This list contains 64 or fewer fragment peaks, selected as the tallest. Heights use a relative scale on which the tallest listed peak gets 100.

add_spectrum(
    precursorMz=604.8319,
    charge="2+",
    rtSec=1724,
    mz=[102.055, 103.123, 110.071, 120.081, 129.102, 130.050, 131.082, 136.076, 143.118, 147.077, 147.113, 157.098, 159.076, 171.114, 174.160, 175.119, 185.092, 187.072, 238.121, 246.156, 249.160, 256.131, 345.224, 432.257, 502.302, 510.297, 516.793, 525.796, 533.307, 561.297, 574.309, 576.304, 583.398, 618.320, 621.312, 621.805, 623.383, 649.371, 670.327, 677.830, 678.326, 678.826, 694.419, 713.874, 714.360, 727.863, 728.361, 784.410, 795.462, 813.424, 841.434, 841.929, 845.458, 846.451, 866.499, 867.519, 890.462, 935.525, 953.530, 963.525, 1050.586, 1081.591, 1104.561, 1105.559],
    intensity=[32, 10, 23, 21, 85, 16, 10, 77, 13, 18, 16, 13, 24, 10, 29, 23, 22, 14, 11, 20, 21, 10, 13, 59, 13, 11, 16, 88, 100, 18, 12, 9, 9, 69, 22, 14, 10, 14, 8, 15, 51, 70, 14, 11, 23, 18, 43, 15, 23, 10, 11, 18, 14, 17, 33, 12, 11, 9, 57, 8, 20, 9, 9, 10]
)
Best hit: ASPSATALSYIK
Confidence in the match: almost certain
Monoisotopic mass: 1207.6449 Da | Error: +3.6 ppm | Matched intensity: 33% | Cleavages seen: 8 of 11 | Protein: Uncharacterized protein (Celly_2764, F0RB04) | Residues: 154-165 | Measured neutral mass: 1207.649 Da | Order taken from the database: A1-S2, S9-I11
Peaks accounted for: 129.102 y1-H2O; 131.082 a2; 136.076 immonium Y; 147.113 y1; 159.076 b2; 238.121 b3-H2O; 256.131 b3; 510.297 y4; 516.793 y10-H2O++; 525.796 y10++; 623.383 y5; 694.419 y6; 795.462 y7; 866.499 y8; 935.525 y9-H2O; 953.530 y9; 1050.586 y10

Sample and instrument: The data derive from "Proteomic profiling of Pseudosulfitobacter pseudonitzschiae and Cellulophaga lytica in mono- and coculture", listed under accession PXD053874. Organisms in this study: Cellulophaga lytica and Pseudosulfitobacter pseudonitzschiae. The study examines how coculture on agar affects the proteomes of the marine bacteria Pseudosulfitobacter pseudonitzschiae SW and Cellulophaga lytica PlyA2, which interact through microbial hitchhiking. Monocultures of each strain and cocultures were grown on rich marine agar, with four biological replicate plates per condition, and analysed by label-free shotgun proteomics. Conditions of this sample: material: cells from agar colonies; medium: RMAR agar (1.2% agar). The proteins underwent trypsin digestion. Spectra from Orbitrap Exploris 480, fragmentation method HCD.